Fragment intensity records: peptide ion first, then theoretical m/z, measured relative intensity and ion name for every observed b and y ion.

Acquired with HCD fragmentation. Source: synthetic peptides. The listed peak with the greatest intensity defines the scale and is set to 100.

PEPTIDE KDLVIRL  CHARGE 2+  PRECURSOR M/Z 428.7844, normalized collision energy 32
132.102	1	y1
244.129	6	b2
288.203	7	y2
357.213	2	b3
363.237	2	b6^2
401.287	13	y3
456.282	2	b4
500.355	33	y4
569.366	1	b5
613.440	51	y5
728.466	100	y6

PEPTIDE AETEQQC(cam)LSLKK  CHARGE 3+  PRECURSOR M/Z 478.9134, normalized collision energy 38
147.113	58	y1
194.650	18	y3^2
201.087	44	b2
238.166	49	y4^2
275.208	40	y2
294.708	21	y5^2
302.135	5	b3
374.723	1	y6^2
388.292	15	y3
431.177	1	b4
438.752	35	y7^2
475.324	45	y4
502.781	100	y8^2
567.303	75	y9^2
588.408	23	y5
617.827	24	y10^2
682.348	7	y11^2
748.439	36	y6
876.497	18	y7
960.409	5	b8
1004.556	10	y8
1133.598	2	y9

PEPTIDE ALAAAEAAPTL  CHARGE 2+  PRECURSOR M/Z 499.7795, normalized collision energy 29
132.102	36	y1
185.128	54	b2
233.150	19	y2
256.166	31	b3
327.203	17	b4
330.202	100	y3
398.240	12	b5
401.239	6	y4
527.282	15	b6
598.320	25	b7
669.357	20	b8

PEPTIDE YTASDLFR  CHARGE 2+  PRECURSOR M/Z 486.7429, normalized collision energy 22
175.119	3	y1
265.118	46	b2
322.187	4	y2
336.155	2	b3
354.687	1	y6^2
405.211	3	y7^2
423.187	3	b4
435.271	8	y3
538.214	2	b5
550.298	10	y4
637.330	23	y5
708.367	100	y6
809.415	25	y7